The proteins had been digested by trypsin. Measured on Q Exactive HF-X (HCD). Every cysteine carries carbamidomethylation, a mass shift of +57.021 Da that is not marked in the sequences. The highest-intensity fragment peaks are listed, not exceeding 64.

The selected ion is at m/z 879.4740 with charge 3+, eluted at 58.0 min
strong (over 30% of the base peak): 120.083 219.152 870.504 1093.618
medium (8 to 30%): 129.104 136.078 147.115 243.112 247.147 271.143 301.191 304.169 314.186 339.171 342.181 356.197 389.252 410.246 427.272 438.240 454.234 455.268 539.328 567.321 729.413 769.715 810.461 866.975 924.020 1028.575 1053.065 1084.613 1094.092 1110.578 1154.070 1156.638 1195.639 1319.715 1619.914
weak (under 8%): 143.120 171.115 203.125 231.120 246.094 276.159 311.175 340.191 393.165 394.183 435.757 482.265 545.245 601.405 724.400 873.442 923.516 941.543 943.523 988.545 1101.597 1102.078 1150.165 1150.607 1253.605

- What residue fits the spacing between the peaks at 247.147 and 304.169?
  The peaks are 57.022 apart, matching glycine (G) with residue mass 57.021.

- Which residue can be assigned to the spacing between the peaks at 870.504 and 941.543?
  The residue mass of alanine (A) is 71.037, which matches the gap of 71.039.

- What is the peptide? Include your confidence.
  FVGLDGAMIGIDKYGASAPGDIVIEK (confidence 0.99)

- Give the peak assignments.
  147.115 -> y(1), 276.159 -> y(2), 601.405 -> y(5), 870.504 -> y(8), 435.757 -> y(8)²⁺, 941.543 -> y(9), 1028.575 -> y(10), 1156.638 -> y(12), 724.400 -> y(14)²⁺, 866.975 -> y(17)²⁺, 923.516 -> y(18)²⁺, 1053.065 -> y(21)²⁺, 1110.578 -> y(22)²⁺, 1195.639 -> y(24)²⁺, 247.147 -> b(2), 304.169 -> b(3), 129.104 -> y(1)-H2O, 219.152 -> a(2), 482.265 -> int. PGDIV, 120.083 -> Imm-F, 136.078 -> Imm-Y, 924.020 -> y(18)²⁺ iso1

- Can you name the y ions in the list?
  y1, y2, y5, y8, y9, y10, y12, y14, y17, y18, y21, y22 and y24.

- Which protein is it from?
  Transketolase (tkt, A0AAW9JZU0, Carnobacterium maltaromaticum), residues 623 to 648.

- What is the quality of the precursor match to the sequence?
  +16.5 ppm, based on a calculated m/z of 879.4595.

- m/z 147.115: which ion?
  You are looking at y(1) at m/z 147.115, which corresponds to the last residue (K), charge 1+.